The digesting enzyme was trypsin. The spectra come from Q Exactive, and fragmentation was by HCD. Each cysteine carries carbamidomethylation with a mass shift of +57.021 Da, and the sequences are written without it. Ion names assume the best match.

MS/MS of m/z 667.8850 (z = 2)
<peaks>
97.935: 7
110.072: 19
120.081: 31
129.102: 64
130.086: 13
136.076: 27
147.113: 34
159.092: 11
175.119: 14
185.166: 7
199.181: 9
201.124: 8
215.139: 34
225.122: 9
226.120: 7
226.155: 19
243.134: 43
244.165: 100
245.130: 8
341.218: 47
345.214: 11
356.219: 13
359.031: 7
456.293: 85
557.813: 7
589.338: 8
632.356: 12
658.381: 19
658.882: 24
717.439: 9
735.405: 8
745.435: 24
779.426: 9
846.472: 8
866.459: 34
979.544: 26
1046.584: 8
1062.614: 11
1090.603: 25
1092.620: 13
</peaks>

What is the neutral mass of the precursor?
Neutral mass = 2 × (m/z − 1.00728) = 1333.755 Da.

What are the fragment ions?
- y1 +K, 147.113
- y5, 632.356
- y6 +F, 779.426
- y7 +S, 866.459
- y8 +L, 979.544
- y9 +I, 1092.620
- b2 +EL, 243.134
- b3 +I, 356.219
- y1-18, 129.102
- y1-17, 130.086
- b2-18, 225.122
- a2, 215.139
- parent-18(2+), 658.882
- immonium F, 120.081

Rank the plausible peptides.
ELILSFDEIKK
Posterior probability: 0.99

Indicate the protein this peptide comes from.
Ran GTPase-activating protein 1 (NEMVEDRAFT_v1g218953, A7SXB3), residues 300 to 310.

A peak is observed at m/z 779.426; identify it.
The peak at m/z 779.426 comes from y6, that is, the last 6 residues (FDEIKK), charge 1+.

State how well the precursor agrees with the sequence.
Theoretical m/z 667.8819; mass error +4.6 ppm.